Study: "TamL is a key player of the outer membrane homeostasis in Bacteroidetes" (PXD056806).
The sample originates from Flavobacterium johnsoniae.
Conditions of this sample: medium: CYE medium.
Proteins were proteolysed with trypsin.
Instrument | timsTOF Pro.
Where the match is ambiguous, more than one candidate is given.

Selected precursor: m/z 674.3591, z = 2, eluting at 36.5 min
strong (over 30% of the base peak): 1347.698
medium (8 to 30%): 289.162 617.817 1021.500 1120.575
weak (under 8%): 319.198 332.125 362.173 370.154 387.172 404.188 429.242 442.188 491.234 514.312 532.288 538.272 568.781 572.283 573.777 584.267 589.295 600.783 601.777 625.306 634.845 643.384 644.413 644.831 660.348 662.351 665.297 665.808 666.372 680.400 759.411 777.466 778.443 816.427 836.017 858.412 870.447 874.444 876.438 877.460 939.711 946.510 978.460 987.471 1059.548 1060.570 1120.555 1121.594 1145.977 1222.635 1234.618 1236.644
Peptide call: INVFDVQKDNR, probability 0.99
Modifications: none; Chemical formula: C58H94N18O19; Calculated mass: 1346.6943 Da; Intensity explained: 67%; Backbone bonds with an ion: 9 of 10; Protein match: Porin (SAMN05444388_101124, A0A1M5FVJ1); Residues: 37-47; Observed mass: 1346.704 Da; Specificity: one end was not made by the enzyme; Stretches of unproven order: N10-R11
Labelled peaks:
m/z 289.16: y2
m/z 362.17: internal-VFD
m/z 404.19: y3
m/z 532.29: y4
m/z 589.30: b5
m/z 617.82: y10++
m/z 660.35: y5
m/z 759.41: y6
m/z 816.43: b7
m/z 874.44: y7
m/z 1021.50: y8
m/z 1059.55: b9
m/z 1120.58: y9
m/z 1234.62: y10
m/z 1347.70: prec